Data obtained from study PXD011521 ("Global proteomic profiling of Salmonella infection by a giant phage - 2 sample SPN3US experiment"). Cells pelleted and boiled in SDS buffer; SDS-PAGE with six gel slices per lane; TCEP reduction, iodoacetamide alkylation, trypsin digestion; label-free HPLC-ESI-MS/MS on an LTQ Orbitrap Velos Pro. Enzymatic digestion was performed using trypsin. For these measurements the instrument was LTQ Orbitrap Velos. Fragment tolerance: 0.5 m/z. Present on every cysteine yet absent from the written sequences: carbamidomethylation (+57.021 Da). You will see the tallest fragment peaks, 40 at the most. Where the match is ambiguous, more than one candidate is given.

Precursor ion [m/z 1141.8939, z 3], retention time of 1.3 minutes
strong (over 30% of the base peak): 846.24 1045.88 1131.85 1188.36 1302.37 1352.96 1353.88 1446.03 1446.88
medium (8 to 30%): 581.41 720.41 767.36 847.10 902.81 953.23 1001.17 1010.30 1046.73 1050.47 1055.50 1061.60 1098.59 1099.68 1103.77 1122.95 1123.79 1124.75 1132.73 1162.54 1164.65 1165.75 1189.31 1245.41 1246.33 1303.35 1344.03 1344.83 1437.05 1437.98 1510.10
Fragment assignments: 846.24 y16++, 1131.85 y22++, 1352.96 y26++, 1446.03 y27++, 1045.88 y20++, 1302.37 y25++, 1188.36 y23++, 1245.41 y24++, 767.36 y7, 1010.30 y19++, 1164.65 y11, 953.23 y18++, 902.81 y17++, 1162.54 b9, 1165.75 y11 13C, 1050.47 y10, 720.41 b5, 581.41 y5, 1510.10 y28++
Match: LEYQWTNNIGDANTIGTRPDNGLLSVGVSYR [almost certain, 99%]
Mods: none
Formula: C149H231N43O50
Calculated mass: 3422.6855 Da
Bond coverage: 16 of 30
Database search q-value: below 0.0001
Neutral mass: 3422.660 Da
Residues whose order the peaks leave open: L1-Y3, G10-D11, G16-D20, G22-L24, S25-V26, G27-R31